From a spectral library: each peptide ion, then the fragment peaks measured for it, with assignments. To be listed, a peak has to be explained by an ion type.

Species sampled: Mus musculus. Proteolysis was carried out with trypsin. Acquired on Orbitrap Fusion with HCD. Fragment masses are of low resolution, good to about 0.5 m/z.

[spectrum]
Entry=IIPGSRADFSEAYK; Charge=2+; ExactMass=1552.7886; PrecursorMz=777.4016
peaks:
129.09,78 (y(1)-H2O)
136.07,107 (immonium Y)
147.07,86 (y(1))
199.14,255 (a(2))
227.22,91 (b(2))
310.22,96 (y(2))
664.47,1000 (y(12)(2+))
720.82,97 (y(13)(2+))
768.71,133 (precursor-H2O(2+))
810.36,58 (b(8))
1244.69,132 (b(12))
1245.69,48 (b(12) M+1)
1327.59,289 (y(12))
1328.65,164 (y(12) M+1)
1407.75,67 (b(13))
Confidence: confident, 99%

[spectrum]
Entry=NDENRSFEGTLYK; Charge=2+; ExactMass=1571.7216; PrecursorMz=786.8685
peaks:
129.05,514 (y(1)-H2O)
136.03,835 (immonium Y)
147.15,713 (y(1))
230.08,166 (b(2))
310.26,1000 (y(2))
423.21,246 (y(3))
581.34,206 (y(5))
608.27,203 (y(10)(2+))
632.43,175 (b(11)(2+))
672.57,794 (y(11)(2+))
778.16,863 (precursor-H2O(2+))
863.48,173 (b(7))
944.65,160 (y(8))
992.41,226 (b(8))
1132.53,205 (b(10)-H2O)
1133.55,162 (b(10)-H2O M+1)
1150.54,528 (b(10))
1151.53,225 (b(10) M+1)
1263.56,942 (b(11))
1264.63,351 (b(11) M+1)
1426.63,285 (b(12))
Confidence: confident, 99%